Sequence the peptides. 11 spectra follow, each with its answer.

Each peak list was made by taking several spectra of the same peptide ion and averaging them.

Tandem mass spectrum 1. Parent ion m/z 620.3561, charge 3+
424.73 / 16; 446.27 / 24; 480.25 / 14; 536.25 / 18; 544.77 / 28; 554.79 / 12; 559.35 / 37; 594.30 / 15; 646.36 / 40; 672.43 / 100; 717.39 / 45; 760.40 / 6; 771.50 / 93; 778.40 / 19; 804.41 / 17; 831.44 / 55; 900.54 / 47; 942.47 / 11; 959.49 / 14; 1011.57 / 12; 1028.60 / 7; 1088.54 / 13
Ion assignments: 446.27 is y_3, 559.35 is y_4, 672.43 is y_5, 771.50 is y_6, 900.54 is y_7, 1028.60 is y_8, 646.36 is b_7, 717.39 is b_8, 831.44 is b_9, 959.49 is b_10, 480.25 is b_10^2, 1088.54 is b_11, 544.77 is b_11^2, 594.30 is b_12^2, 1011.57 is y_8-17, 942.47 is b_10-17, 536.25 is b_11-17^2
Putative peptide: AGPLHGLANQEVLLWIK [confident, 99%]
Modifications: none; Matched intensity: 89%

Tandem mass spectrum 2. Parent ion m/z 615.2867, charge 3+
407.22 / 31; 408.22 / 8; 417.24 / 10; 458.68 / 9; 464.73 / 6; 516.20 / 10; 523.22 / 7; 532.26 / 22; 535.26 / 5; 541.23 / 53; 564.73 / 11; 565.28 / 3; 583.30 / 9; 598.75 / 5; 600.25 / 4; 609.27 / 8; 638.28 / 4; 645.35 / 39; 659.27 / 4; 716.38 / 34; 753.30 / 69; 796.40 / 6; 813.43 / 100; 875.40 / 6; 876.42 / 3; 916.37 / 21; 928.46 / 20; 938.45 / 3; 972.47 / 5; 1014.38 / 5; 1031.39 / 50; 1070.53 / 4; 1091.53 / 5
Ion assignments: 417.24 is y_3, 532.26 is y_4, 645.35 is y_5, 716.38 is y_6, 813.43 is y_7, 407.22 is y_7^2, 928.46 is y_8, 464.73 is y_8^2, 1091.53 is y_9, 541.23 is b_5, 638.28 is b_6, 753.30 is b_7, 916.37 is b_8, 458.68 is b_8^2, 1031.39 is b_9, 516.20 is b_9^2, 564.73 is b_10^2, 600.25 is b_11^2, 796.40 is y_7-17, 523.22 is b_5-18, 1014.38 is b_9-17, 609.27 is precursor-18^3, 659.27 is internal PDYDPA
Putative peptide: DRGPDPDYDPALDIER [confident, 99%]
Modifications: none; Matched intensity: 91%

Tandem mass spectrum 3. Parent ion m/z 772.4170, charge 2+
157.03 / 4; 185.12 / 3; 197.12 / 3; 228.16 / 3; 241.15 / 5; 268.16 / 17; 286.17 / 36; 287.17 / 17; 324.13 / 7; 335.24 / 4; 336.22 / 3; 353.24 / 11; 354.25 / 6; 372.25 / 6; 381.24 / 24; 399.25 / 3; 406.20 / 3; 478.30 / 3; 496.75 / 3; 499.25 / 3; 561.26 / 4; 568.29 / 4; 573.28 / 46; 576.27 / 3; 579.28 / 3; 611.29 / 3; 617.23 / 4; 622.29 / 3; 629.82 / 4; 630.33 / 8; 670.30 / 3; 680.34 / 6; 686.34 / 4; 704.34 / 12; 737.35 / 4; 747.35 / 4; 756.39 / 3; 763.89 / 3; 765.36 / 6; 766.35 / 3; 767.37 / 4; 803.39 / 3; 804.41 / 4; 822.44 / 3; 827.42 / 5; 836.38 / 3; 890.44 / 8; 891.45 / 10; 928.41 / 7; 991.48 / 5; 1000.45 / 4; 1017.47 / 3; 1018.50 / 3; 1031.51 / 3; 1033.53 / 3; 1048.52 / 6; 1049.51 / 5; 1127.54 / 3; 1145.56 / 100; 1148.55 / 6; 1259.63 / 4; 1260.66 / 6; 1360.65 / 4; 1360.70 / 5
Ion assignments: 704.34 is y_5, 890.44 is y_7, 991.48 is y_8, 1048.52 is y_9, 1145.56 is y_10, 573.28 is y_10^2, 629.82 is y_11^2, 680.34 is y_12^2, 185.12 is b_2, 286.17 is b_3, 399.25 is b_4, 1127.54 is y_10-18, 268.16 is b_3-18, 381.24 is b_4-18, 478.30 is b_5-18, 822.44 is b_9-18, 763.89 is precursor-17^2, 324.13 is internal HW, 579.28 is internal PGTSVH, 287.17 is b_3 13C, 1049.51 is y_9 13C
Putative peptide: ALTIPGTSVHWYAK [confident, 99%]
Modifications: none; Matched intensity: 63%

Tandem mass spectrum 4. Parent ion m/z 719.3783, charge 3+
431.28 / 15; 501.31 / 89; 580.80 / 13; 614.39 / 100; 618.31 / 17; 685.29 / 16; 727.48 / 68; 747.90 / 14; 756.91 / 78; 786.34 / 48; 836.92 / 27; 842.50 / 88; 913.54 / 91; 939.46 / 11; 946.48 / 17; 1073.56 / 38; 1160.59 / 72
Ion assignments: 501.31 is y_5, 614.39 is y_6, 727.48 is y_7, 842.50 is y_8, 913.54 is y_9, 1073.56 is y_10, 1160.59 is y_11, 580.80 is y_11^2, 756.91 is y_15^2, 836.92 is y_16^2, 747.90 is y_15-18^2
Putative peptide: AVEALC(+57.02)PGVVSC(+57.02)ADILALAAR [probable, 90%]
Modifications: carbamidomethylation on C6 and carbamidomethylation on C12; Matched intensity: 85%

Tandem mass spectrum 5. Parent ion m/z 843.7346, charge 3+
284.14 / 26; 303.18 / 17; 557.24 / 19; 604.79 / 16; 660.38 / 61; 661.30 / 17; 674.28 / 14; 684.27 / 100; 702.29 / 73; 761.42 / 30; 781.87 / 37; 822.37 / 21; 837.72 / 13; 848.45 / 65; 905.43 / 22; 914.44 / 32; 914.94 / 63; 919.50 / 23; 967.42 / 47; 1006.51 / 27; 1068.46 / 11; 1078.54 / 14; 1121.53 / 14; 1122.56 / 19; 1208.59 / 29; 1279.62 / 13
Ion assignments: 303.18 is y_2, 660.38 is y_5, 761.42 is y_6, 848.45 is y_7, 919.50 is y_8, 1006.51 is y_9, 1121.53 is y_10, 1208.59 is y_11, 604.79 is y_11^2, 1279.62 is y_12, 781.87 is y_14^2, 914.44 is y_17^2, 702.29 is b_7, 967.42 is b_10, 905.43 is y_17-18^2, 684.27 is b_7-18, 674.28 is a_7, 837.72 is precursor-18^3, 284.14 is internal PW, 557.24 is internal PWASD, 914.94 is y_17^2 13C
Putative peptide: DPSESSVPPAPWASDSASTPLFQR [probable, 90%]
Modifications: none; Matched intensity: 90%

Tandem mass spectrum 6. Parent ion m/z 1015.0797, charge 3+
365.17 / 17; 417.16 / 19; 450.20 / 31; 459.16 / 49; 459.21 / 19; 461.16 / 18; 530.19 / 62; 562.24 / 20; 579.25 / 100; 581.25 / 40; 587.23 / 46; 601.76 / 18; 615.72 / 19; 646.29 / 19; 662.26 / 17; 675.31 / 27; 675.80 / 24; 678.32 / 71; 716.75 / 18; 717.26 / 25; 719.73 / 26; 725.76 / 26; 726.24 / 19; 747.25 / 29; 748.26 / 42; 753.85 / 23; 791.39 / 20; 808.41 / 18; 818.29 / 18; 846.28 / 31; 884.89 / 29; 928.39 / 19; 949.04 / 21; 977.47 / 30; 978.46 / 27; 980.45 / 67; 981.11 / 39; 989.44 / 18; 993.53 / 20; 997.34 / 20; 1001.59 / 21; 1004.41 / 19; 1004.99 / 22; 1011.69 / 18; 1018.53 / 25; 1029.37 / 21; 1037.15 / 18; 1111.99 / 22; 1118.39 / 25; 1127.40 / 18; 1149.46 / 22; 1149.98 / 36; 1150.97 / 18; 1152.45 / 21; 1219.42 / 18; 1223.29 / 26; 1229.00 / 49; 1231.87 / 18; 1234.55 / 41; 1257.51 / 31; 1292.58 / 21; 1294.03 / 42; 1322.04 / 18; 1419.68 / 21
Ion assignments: 450.20 is y_4, 579.25 is y_5, 678.32 is y_6, 791.39 is y_7, 977.47 is y_9, 1234.55 is y_11, 646.29 is y_12^2, 1419.68 is y_14, 753.85 is y_15^2, 1229.00 is y_24^2, 1257.51 is y_25^2, 459.16 is b_5, 530.19 is b_6, 587.23 is b_7, 747.25 is b_8, 1029.37 is b_11, 562.24 is y_5-17, 1111.99 is y_22-17^2, 978.46 is y_9 13C
Putative peptide: (+42.01)-AAC(+57.02)GGAGC(+57.02)GPQC(+57.02)SSSSSAGGQEDALVESMGR [probable, 90%]
Modifications: acetylation on the N-terminus, carbamidomethylation on C3, carbamidomethylation on C8 and carbamidomethylation on C12; Matched intensity: 40%

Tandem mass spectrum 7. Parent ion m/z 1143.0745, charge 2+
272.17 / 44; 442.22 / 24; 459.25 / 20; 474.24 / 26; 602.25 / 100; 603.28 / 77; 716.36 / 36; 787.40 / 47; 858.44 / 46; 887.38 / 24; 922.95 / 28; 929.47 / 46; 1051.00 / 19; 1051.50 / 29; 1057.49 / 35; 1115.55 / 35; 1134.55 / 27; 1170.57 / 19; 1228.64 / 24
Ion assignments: 272.17 is y_2, 474.24 is y_4, 603.28 is y_5, 716.36 is y_6, 787.40 is y_7, 858.44 is y_8, 929.47 is y_9, 1115.55 is y_10, 1228.64 is y_11, 1051.00 is y_19^2, 442.22 is b_4, 602.25 is b_5, 887.38 is b_8, 1057.49 is b_10, 1170.57 is b_11, 1134.55 is precursor-17^2, 1051.50 is y_19^2 13C
Putative peptide: ALQEC(+57.02)PTSGILWAAAIEMAPR [confident, 99%]
Modifications: carbamidomethylation on C5; Matched intensity: 93%

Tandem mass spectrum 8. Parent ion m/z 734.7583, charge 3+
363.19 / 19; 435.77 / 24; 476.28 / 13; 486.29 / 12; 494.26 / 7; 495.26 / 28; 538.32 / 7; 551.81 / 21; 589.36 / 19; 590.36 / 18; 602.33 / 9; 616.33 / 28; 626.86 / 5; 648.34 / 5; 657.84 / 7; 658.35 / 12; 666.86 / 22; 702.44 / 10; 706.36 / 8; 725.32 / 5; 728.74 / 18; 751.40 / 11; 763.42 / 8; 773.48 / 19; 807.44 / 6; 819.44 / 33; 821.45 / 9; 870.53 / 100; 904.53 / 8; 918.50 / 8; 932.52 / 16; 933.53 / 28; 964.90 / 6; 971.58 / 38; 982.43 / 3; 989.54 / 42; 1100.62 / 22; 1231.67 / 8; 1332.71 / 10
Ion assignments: 363.19 is y_3, 476.28 is y_4, 589.36 is y_5, 702.44 is y_6, 773.48 is y_7, 870.53 is y_8, 435.77 is y_8^2, 971.58 is y_9, 486.29 is y_9^2, 1100.62 is y_10, 819.44 is b_10, 932.52 is b_11, 989.54 is b_12, 551.81 is b_13^2, 1231.67 is b_14, 616.33 is b_14^2, 1332.71 is b_15, 666.86 is b_15^2, 807.44 is b_18^2, 626.86 is y_12-18^2, 904.53 is a_11, 728.74 is precursor-18^3
Putative peptide: AGALHIAGAGIGIETPALLLSTR [confident, 99%]
Modifications: none; Matched intensity: 73%

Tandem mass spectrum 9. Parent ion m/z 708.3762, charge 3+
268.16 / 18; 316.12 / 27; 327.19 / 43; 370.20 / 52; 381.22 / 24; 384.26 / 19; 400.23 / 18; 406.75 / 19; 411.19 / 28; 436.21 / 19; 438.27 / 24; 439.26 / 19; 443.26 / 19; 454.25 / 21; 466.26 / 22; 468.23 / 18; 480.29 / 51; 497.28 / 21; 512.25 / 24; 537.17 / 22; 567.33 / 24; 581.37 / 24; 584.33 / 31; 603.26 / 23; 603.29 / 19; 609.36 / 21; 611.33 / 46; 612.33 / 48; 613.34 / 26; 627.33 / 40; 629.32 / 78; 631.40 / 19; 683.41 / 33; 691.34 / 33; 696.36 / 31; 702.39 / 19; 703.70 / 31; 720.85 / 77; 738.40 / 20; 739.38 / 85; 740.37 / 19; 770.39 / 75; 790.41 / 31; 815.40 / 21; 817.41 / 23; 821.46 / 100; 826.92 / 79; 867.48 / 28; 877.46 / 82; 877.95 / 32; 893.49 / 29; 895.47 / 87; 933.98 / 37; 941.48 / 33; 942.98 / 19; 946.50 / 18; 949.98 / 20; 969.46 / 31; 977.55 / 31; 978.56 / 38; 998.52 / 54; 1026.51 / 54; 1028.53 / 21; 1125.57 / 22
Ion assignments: 381.22 is y_3, 480.29 is y_4, 611.33 is y_5, 739.38 is y_6, 895.47 is y_8, 1026.51 is y_9, 1125.57 is y_10, 720.85 is y_12^2, 770.39 is y_13^2, 826.92 is y_14^2, 877.46 is y_15^2, 941.48 is y_16^2, 370.20 is b_4, 584.33 is b_6, 683.41 is b_7, 998.52 is b_9, 702.39 is precursor-18^3, 316.12 is internal WE, 877.95 is y_15^2 13C
Putative peptide: AGLQTLVWEVMGVQMVKPH [confident, 99%]
Modifications: none; Matched intensity: 43%

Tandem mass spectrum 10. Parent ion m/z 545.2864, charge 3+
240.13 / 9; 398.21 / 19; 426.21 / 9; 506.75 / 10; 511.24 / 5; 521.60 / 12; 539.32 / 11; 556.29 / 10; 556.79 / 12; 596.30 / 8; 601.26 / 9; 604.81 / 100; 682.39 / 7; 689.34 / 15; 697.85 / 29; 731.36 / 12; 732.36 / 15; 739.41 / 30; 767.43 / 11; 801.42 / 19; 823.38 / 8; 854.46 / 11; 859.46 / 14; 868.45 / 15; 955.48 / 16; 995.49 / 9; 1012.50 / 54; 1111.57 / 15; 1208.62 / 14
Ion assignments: 682.39 is y_6, 739.41 is y_7, 868.45 is y_8, 955.48 is y_9, 1012.50 is y_10, 506.75 is y_10^2, 1111.57 is y_11, 556.29 is y_11^2, 1208.62 is y_12, 604.81 is y_12^2, 697.85 is y_13^2, 521.60 is y_15^3, 240.13 is b_3, 426.21 is b_4, 995.49 is y_10-17, 596.30 is y_12-17^2, 689.34 is y_13-17^2, 398.21 is a_4, 556.79 is y_11^2 13C
Putative peptide: APAWPVGSEGNRPPAK [confident, 99%]
Modifications: none; Matched intensity: 78%

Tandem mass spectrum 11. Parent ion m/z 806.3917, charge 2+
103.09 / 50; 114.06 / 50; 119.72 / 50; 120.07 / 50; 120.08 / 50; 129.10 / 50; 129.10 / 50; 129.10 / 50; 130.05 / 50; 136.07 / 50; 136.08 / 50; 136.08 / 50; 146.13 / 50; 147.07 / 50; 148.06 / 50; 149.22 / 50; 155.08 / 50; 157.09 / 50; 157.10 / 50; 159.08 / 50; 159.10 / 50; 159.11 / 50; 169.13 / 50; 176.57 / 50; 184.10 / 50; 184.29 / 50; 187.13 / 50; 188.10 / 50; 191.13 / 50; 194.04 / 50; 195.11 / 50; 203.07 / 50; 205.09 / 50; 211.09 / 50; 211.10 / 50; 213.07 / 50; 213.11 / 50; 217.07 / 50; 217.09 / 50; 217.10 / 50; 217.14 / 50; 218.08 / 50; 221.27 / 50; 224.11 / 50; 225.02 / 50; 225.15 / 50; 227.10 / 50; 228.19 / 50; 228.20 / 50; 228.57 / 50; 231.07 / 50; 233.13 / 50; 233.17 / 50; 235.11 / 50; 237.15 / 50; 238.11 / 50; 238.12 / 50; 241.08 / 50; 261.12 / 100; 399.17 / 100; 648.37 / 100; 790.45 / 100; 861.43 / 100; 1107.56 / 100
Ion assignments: 648.37 is y_6, 861.43 is y_9, 114.06 is b_1, 261.12 is b_2, 233.13 is a_2, 120.08 is immonium F, 136.08 is immonium Y
Putative peptide: (+42.01)-AFSSAASSAAAAAAYPR [probable, 90%]
Modifications: acetylation on the N-terminus; Matched intensity: 14%

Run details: organism=Zea mays. Fragmentation used: CID.